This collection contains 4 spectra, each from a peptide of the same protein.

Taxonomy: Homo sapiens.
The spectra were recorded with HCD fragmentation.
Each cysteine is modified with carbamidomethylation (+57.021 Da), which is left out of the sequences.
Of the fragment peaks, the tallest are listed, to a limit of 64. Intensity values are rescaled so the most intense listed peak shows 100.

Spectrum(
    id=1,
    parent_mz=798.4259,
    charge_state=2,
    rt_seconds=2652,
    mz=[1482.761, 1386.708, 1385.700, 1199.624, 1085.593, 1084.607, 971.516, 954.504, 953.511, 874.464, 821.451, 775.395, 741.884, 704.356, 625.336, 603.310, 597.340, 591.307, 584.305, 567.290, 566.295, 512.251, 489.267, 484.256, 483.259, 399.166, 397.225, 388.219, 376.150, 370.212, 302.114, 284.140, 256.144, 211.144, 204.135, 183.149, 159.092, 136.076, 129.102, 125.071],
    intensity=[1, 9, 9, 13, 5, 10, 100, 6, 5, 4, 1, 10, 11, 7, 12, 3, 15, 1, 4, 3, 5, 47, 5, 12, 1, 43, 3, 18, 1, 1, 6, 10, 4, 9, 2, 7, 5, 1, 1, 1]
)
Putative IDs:
1. IPWDIPVATNTPSGK, probability 99%
Assignments: 129.102 (y(1)-H2O), 159.092 (immonium W), 183.149 (a(2)), 204.135 (y(2)), 211.144 (b(2)), 256.144 (internal PW-CO), 284.140 (internal PW), 302.114 (internal WD), 370.212 (y(4)-H2O), 388.219 (y(4)), 397.225 (b(3)), 399.166 (internal PWD), 483.259 (internal PVATN), 484.256 (a(4)), 489.267 (y(5)), 512.251 (b(4)), 584.305 (internal PVATNT), 591.307 (y(12)-H2O^2), 597.340 (a(5)), 603.310 (y(6)), 625.336 (b(5)), 704.356 (y(7)), 741.884 (y(14)^2), 775.395 (y(8)), 821.451 (b(7)), 874.464 (y(9)), 953.511 (y(10)-H2O), 971.516 (y(10)), 1084.607 (y(11)), 1199.624 (y(12)), 1385.700 (y(13)), 1386.708 (y(13) 13C), 1482.761 (y(14))

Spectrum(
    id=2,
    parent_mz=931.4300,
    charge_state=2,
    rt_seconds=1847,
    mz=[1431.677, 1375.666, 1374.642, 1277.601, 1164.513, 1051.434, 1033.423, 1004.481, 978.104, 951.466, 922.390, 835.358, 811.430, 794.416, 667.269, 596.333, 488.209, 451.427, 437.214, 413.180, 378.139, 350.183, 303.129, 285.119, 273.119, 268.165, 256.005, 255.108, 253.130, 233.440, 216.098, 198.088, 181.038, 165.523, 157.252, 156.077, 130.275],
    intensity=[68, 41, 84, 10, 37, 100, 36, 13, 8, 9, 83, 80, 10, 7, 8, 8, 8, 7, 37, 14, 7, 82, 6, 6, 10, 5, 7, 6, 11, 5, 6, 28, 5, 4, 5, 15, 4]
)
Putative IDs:
1. GSASQGPLIESPADDSPPH, probability 99%
Assignments: 156.077 (y(1)), 198.088 (b(3)-H2O), 216.098 (b(3)), 253.130 (y(2)), 255.108 (internal SQG-H2O), 268.165 (internal GPL), 273.119 (internal SQG), 285.119 (b(4)-H2O), 303.129 (b(4)), 350.183 (y(3)), 413.180 (b(5)-H2O), 437.214 (y(4)), 488.209 (b(6)), 667.269 (y(6)), 811.430 (b(9)), 835.358 (y(8)), 922.390 (y(9)), 1033.423 (y(10)-H2O), 1051.434 (y(10)), 1164.513 (y(11)), 1277.601 (y(12)), 1374.642 (y(13)), 1431.677 (y(14))

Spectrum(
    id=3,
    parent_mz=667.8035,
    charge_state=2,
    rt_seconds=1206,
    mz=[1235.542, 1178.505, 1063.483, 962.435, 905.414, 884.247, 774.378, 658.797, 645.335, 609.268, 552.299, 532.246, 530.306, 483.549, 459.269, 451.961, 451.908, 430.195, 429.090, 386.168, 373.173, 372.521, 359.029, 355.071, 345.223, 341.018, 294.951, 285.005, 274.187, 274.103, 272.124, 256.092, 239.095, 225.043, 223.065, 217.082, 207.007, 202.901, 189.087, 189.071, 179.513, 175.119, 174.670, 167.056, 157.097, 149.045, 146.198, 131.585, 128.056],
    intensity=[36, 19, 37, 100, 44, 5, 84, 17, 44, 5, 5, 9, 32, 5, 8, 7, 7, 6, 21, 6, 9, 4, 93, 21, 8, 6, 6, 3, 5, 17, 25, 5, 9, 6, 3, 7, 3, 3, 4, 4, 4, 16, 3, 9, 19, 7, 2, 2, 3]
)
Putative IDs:
1. VGDTGMEDANAVR, probability 99%
Assignments: 157.097 (b(2)), 175.119 (y(1)), 189.071 (internal GM), 189.087 (internal DT-CO), 217.082 (internal DT), 256.092 (internal GDT-H2O), 272.124 (b(3)), 274.103 (internal GDT), 274.187 (y(2)), 345.223 (y(3)), 373.173 (b(4)), 430.195 (b(5)), 459.269 (y(4)), 530.306 (y(5)), 532.246 (y(10)^2), 609.268 (y(12)-H2O^2), 645.335 (y(6)), 658.797 (parent-H2O^2), 774.378 (y(7)), 905.414 (y(8)), 962.435 (y(9)), 1063.483 (y(10)), 1178.505 (y(11)), 1235.542 (y(12))

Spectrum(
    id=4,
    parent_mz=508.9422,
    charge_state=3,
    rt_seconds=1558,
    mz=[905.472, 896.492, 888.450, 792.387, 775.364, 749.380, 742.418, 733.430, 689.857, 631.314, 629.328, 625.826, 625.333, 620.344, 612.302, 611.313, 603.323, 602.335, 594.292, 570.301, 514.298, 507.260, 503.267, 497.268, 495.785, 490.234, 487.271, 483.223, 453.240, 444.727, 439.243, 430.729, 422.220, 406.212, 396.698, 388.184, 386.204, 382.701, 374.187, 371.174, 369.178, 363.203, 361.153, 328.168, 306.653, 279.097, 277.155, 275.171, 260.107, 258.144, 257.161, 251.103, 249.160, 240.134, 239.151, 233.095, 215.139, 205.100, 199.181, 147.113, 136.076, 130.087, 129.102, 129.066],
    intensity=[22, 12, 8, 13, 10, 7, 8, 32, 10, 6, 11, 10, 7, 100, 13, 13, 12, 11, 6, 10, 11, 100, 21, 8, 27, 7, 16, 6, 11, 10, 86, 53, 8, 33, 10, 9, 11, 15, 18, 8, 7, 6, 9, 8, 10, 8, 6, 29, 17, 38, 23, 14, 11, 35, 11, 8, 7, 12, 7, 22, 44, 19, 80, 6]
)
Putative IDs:
1. KEQKDYLLTMQK, probability 99%
Assignments: 129.102 (y(1)-H2O), 130.087 (y(1)-NH3), 136.076 (immonium Y), 147.113 (y(1)), 205.100 (internal TM-CO), 215.139 (internal LT), 233.095 (internal TM), 240.134 (b(2)-H2O), 249.160 (internal YL-CO), 251.103 (internal DY-CO), 257.161 (y(2)-H2O), 258.144 (b(2)), 260.107 (internal MQ), 275.171 (y(2)), 277.155 (internal YL), 279.097 (internal DY), 306.653 (b(5)-NH3^2), 361.153 (internal TMQ), 369.178 (b(3)-NH3), 386.204 (b(3)), 388.184 (b(6)-NH3^2), 396.698 (b(6)^2), 406.212 (y(3)), 444.727 (b(7)-NH3^2), 453.240 (b(7)^2), 490.234 (y(4)-NH3), 497.268 (b(4)-NH3), 503.267 (parent-NH3^3), 507.260 (y(4)), 514.298 (b(4)), 602.335 (y(5)-H2O), 603.323 (y(5)-NH3), 611.313 (b(5)-H2O), 612.302 (b(5)-NH3), 620.344 (y(5)), 625.333 (y(10)-H2O^2), 625.826 (b(10)^2), 629.328 (b(5)), 689.857 (b(11)^2), 733.430 (y(6)), 775.364 (b(6)-NH3), 792.387 (b(6)), 888.450 (b(7)-NH3), 896.492 (y(7)), 905.472 (b(7))

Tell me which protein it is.
Sialic acid-binding Ig-like lectin 12 (SIGLEC12, Q96PQ1).

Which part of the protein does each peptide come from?
KEQKDYLLTMQK (19-30), IPWDIPVATNTPSGK (197-211), VGDTGMEDANAVR (516-528), GSASQGPLIESPADDSPPH (529-547).

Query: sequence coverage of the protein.
A total of 59 of 595 residues (10%).